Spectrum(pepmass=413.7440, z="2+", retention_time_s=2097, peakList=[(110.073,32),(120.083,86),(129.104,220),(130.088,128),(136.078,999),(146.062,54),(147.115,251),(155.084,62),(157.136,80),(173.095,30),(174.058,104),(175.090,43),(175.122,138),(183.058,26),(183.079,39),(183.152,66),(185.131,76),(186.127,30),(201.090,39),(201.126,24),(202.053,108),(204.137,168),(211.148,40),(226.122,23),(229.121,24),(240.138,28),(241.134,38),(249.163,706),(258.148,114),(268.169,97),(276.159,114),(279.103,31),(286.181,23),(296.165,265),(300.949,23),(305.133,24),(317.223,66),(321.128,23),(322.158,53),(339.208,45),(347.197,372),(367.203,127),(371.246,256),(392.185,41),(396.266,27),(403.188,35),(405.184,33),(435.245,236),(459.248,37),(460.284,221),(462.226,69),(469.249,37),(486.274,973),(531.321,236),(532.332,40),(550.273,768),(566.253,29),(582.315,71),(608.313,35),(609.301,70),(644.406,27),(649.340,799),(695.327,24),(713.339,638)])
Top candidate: [Glu->pyro-Glu]-EALAIAEK - moderate
Neutral mass: 825.473 Da
Interpreted peaks: 129.104 = y1-18 | 130.088 = y1-17 | 147.115 = y1 | 155.084 = a2 | 183.079 = b2 | 258.148 = y2-18 | 268.169 = a3 | 276.159 = y2 | 296.165 = b3 | 339.208 = a4 | 347.197 = y3 | 367.203 = b4 | 460.284 = y4 | 531.321 = y5 | 644.406 = y6

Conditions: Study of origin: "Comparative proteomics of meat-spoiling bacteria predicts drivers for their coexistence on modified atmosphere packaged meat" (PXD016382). Experimental condition: material: bacterial cells; medium: meat simulation medium; time: exponential growth phase. The enzyme used for digestion was trypsin. The measurements used Q Exactive HF-X as the mass spectrometer and HCD for fragmentation.